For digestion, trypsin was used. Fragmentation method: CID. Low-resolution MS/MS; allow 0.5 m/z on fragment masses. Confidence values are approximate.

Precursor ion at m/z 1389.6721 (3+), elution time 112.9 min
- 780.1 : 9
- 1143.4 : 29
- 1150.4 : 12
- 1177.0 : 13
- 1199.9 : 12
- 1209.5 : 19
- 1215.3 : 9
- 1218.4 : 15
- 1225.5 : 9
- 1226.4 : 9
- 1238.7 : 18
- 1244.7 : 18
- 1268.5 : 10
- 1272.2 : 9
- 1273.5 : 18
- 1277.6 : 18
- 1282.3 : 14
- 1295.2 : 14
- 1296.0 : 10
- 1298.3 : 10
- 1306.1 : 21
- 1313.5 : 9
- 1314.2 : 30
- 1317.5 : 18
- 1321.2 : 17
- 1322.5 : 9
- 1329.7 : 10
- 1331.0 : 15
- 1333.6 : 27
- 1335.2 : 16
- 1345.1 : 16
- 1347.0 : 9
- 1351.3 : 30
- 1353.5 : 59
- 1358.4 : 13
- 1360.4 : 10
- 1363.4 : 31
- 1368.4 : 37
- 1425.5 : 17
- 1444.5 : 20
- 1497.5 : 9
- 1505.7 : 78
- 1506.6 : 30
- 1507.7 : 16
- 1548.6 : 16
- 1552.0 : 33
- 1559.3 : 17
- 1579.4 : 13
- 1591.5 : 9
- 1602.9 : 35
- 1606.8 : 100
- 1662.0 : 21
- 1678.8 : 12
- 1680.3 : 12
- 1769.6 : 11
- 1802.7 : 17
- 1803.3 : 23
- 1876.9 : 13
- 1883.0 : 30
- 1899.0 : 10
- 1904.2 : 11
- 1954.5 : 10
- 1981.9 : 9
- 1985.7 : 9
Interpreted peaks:
  1505.7 y13+
  1662.0 y15+ +GV
  1143.4 y21++
  1199.9 y22++ +I
  1277.6 y24++ +GV
  1351.3 y25++ +M(+15.99)
  1444.5 y27++ +VS
  1803.3 y34++
  1331.0 b25++
  1680.3 b31-H2O++
  1506.6 y13+ 13C
Candidates, best first:
1. DIWFGTPEGEFVSM(+15.99)GVISDGNSYGVPDDLLYSFPVVIK selected as M+1 30%